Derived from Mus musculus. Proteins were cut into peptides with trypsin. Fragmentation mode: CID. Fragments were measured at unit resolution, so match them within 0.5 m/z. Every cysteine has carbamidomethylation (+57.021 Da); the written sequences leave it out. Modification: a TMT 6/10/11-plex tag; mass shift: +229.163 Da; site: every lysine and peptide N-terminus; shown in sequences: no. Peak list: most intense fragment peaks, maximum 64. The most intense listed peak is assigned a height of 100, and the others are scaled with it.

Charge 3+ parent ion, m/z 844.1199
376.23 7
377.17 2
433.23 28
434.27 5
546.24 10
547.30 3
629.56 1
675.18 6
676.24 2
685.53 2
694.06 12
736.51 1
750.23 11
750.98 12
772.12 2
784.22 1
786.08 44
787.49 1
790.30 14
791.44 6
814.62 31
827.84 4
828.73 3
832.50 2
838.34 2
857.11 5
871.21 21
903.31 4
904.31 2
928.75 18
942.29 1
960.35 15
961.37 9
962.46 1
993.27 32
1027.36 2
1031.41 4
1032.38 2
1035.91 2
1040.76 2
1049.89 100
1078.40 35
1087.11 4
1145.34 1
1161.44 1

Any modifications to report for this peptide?
None to report.

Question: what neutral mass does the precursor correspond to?
Evaluating 3 × (m/z − 1.00728) gives 2529.338 Da.

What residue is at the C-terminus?
K, that is, lysine.

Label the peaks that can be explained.
376.23 -> y1; 377.17 -> y1 13C; 433.23 -> y2; 434.27 -> y2 13C; 546.24 -> y3; 547.30 -> y3 13C; 675.18 -> y4; 676.24 -> y4 13C; 694.06 -> y11²⁺ or b10²⁺; 750.23 -> b11²⁺; 786.08 -> b12²⁺; 790.30 -> y5; 791.44 -> y5 13C; 814.62 -> b13²⁺; 871.21 -> b14²⁺; 903.31 -> y6; 904.31 -> y6 13C; 928.75 -> b15²⁺; 960.35 -> y7; 961.37 -> y7 13C; 993.27 -> b16²⁺; 1031.41 -> y8; 1032.38 -> y8 13C; 1049.89 -> b17²⁺; 1078.40 -> b18²⁺

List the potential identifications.
- DHSPDLYSLELAGLDELGK | near certain